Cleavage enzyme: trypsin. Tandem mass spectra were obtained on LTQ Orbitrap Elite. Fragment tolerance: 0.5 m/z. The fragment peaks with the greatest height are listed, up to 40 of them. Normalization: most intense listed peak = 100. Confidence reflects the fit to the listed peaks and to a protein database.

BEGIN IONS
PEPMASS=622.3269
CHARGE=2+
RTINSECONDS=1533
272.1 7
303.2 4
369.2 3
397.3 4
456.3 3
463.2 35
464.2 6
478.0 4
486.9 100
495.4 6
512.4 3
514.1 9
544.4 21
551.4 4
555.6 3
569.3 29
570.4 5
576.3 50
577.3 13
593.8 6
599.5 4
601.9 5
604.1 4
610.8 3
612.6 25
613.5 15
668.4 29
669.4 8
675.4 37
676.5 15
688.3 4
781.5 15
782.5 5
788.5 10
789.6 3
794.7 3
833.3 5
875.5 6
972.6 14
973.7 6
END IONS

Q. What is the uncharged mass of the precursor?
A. The m/z less the proton mass (1.00728), all multiplied by 2, is 1242.639 Da.

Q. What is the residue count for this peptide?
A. Its length is 11 residues.

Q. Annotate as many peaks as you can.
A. y8^2 at 486.9; y4 at 576.3; y5 at 675.4; y3 at 463.2; b7 at 668.4; b6 at 569.3; y9^2 at 544.4; y5 isotope at 676.5; b8 at 781.5; y8 at 972.6; y4 isotope at 577.3; y6 at 788.5; b7 isotope at 669.4; b3 at 272.1; y8 isotope at 973.7; y7 at 875.5; y3 isotope at 464.2; b8 isotope at 782.5; b6 isotope at 570.4; y2 at 303.2; b6-18 at 551.4; y6 isotope at 789.6; b5 at 456.3; b4 at 369.2

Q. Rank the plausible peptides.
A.
#1 VGDPSLVIC(+57.02)QR (prob. 99%)